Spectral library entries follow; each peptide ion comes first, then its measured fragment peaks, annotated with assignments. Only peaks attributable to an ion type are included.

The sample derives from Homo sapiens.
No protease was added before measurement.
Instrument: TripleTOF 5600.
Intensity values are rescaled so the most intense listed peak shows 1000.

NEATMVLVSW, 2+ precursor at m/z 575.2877
159.093  182 Imm-W
205.101  1000 y1
226.086  130 b2-H2O
292.132  988 y2
315.133  204 b3
398.170  343 b4-H2O
529.213  301 b5-H2O
628.283  302 b6-H2O
646.294  227 b6
817.441  120 y7-H2O
858.447  169 b8
927.470  263 b9-H2O
Posterior probability: 99%

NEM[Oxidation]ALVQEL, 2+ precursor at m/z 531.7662
86.099  449 Imm-L/I
102.055  147 Imm-E
132.100  316 y1
243.133  1000 y2-H2O
258.109  280 int QE
371.190  273 y3-H2O
389.202  267 y3
391.129  663 b3
445.135  138 b4-NH3
461.204  186 int EM[Oxidation]AL
462.167  911 b4
488.279  95 y4
575.249  788 b5
610.317  152 b6-CH4SO
657.300  156 b6-NH3
674.330  524 b6
774.382  110 a7
802.376  503 b7
931.447  357 y8-NH3
Posterior probability: 99%

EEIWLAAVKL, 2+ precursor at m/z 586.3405
159.093  746 Imm-W
185.131  168 int LA
228.171  164 int VK
231.099  519 a2
241.084  353 b2-H2O
242.153  95 int AAV
256.169  277 int LAA
259.094  809 b2
260.198  1000 y2
300.172  450 int IW
354.171  141 b3-H2O
355.238  134 int LAAV
359.271  251 y3
371.208  228 int WLA
392.242  91 y7-NH3^2
430.299  213 y4
501.341  734 y5
540.243  697 b4-H2O
558.252  89 b4
614.425  711 y6
653.335  92 b5-H2O
724.359  173 b6-H2O
813.418  66 b7
913.592  283 y8
Posterior probability: 99%

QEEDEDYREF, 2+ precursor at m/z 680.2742
241.086  310 b2-NH3
451.235  228 y3
588.729  122 b9-H2O^2
597.728  61 b9^2
614.298  1000 y4
671.266  773 precursor-H2O^2
728.228  260 b6-H2O
729.320  422 y5
840.345  68 y6-H2O
955.364  107 y7-H2O
973.398  533 y7
1084.404  150 y8-H2O
1102.428  409 y8
1231.476  119 y9
Posterior probability: 99%